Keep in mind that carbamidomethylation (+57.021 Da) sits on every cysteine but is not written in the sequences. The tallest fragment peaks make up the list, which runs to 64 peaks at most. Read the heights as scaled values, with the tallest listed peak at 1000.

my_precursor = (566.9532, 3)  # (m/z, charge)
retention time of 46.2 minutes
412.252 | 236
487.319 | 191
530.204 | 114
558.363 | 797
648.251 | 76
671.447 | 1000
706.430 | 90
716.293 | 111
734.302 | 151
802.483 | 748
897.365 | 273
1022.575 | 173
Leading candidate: VGEDEFGYMLANILK 99%
Calculated monoisotopic mass: 1697.8335 Da
Precursor error: +2.5 ppm
Intensity explained: 82%
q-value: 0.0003
What each peak is:
  558.363 y5
  671.447 y6
  716.293 b7-H2O
  734.302 b7
  802.483 y7
  897.365 b8
  1022.575 y9

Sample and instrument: organism=Arabidopsis thaliana. Conditions of this sample: strain: Col-0; time: 2.5 weeks growth; medium: soil, 16 hour photoperiod. Cleaved with trypsin. MS instrument: Q Exactive.